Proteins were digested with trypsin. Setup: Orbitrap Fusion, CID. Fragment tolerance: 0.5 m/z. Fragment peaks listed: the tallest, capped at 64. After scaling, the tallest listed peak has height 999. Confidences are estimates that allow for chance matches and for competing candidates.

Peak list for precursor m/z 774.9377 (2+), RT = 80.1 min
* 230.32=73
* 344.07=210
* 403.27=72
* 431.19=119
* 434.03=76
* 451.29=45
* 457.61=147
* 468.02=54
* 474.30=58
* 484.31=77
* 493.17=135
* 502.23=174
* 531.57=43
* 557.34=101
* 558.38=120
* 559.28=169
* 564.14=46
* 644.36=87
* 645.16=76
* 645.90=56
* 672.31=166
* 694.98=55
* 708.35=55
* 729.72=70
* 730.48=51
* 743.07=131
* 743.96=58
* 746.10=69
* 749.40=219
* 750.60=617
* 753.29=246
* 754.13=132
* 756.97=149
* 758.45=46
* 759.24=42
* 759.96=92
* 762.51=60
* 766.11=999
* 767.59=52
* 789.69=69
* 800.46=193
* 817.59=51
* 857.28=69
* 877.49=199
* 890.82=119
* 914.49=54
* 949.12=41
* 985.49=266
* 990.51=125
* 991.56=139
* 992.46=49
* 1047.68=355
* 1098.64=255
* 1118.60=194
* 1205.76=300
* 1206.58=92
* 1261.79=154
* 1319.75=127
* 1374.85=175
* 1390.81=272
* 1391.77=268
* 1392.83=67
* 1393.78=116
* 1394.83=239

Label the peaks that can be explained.
344.07: b1+
403.27: a2+
431.19: b2+
451.29: y3+
474.30: a3+
484.31: b3-H2O+
502.23: b3+
559.28: b4+
644.36: a5+
672.31: b5+
749.40: y7+
766.11: precursor-H2O++
800.46: b6+
877.49: y8+
914.49: b8+
985.49: b9+
990.51: y9+
1047.68: y10+
1098.64: b10+
1118.60: y11+
1205.76: y12+
1206.58: y12+ 13C
1261.79: b11+
1374.85: b12+

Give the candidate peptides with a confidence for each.
[+229.1629]-NSAGLQGGAIYIR (high, 99%)